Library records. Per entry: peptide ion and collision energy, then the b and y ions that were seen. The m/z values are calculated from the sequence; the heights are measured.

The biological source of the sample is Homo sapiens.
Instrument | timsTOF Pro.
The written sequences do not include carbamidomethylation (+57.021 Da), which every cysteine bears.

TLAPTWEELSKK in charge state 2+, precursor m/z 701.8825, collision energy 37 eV
215.14 100 b2
275.21 57 y2
286.18 82 b3
362.24 35 y3
383.23 31 b4
475.32 33 y4
604.37 36 y5
733.41 76 y6
919.49 56 y7
1020.54 52 y8
1117.59 35 y9
1188.63 38 y10

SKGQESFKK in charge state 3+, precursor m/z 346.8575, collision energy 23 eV
275.21 66 y2
401.21 58 b4
412.22 64 y7^2+
422.28 29 y3
509.31 73 y4
530.26 27 b5
638.35 73 y5
823.43 100 y7
951.53 12 y8

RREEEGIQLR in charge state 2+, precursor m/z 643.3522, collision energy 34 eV
313.21 90 b2
442.25 74 b3
529.35 51 y4
571.29 100 b4
586.37 40 y5
700.34 14 b5
715.41 22 y6
844.45 15 y7
973.49 97 y8
1111.59 54 b9
1129.60 14 y9

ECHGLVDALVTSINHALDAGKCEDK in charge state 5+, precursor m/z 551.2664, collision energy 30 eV
262.14 60 y2
340.16 35 y5^2+
404.19 16 y7^2+
406.17 42 b7^2+
427.14 24 b3
484.16 67 b4
551.21 100 y4
553.76 27 y10^2+
597.24 46 b5
598.29 42 b11^2+
622.29 52 y11^2+
641.81 24 b12^2+
679.31 79 y5
679.31 46 y12^2+
696.31 44 b6
735.85 47 y13^2+
736.33 22 y6
755.37 38 b14^2+
779.37 7 y14^2+
807.37 17 y7
811.34 14 b7
829.89 80 y15^2+
879.43 40 y16^2+
882.38 31 b8
922.39 27 y8
935.97 47 y17^2+
971.49 16 y18^2+
1035.48 15 y9
1037.50 7 b20^2+
1106.51 8 y10

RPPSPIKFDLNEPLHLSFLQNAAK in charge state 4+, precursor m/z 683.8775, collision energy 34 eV
218.15 19 y2
254.16 32 b2
268.15 52 b5^2+
289.19 20 y3
403.23 24 y4
438.25 79 b4
462.28 33 b8^2+
519.79 58 b9^2+
531.29 25 y5
535.30 24 b5
564.81 36 y10^2+
576.33 20 b10^2+
621.35 38 y11^2+
633.35 11 b11^2+
644.37 28 y6
648.38 100 b6
669.88 39 y12^2+
697.88 39 b12^2+
734.40 20 y13^2+
746.40 40 b13^2+
776.48 39 b7
791.42 37 y14^2+
791.44 46 y7
802.94 31 b14^2+
847.96 22 y15^2+
871.47 16 b15^2+
878.47 35 y8
905.48 18 y16^2+
923.55 12 b8
979.01 18 y17^2+
991.56 42 y9
1038.57 23 b9
1043.06 33 y18^2+
1045.07 14 b18^2+
1099.60 17 y19^2+
1101.61 9 b19^2+
1128.62 16 y10
1165.64 28 b20^2+
1222.66 14 b21^2+
1241.70 11 y11
1338.75 10 y12

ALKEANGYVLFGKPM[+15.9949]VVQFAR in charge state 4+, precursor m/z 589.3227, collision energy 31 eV
246.16 74 y2
313.22 100 b3
314.18 29 b6^2+
442.27 41 b4
513.30 32 b5
620.35 47 y5
867.97 17 b16^2+
921.49 28 y16^2+
957.01 65 y17^2+
1021.53 29 y18^2+

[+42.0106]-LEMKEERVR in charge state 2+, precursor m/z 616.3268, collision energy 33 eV
274.19 34 y2
416.18 12 b3
430.29 100 y3
544.28 27 b4
559.33 35 y4
673.32 30 b5
688.37 45 y5
802.37 72 b6
816.47 41 y6
1057.53 55 b8
1076.55 19 y8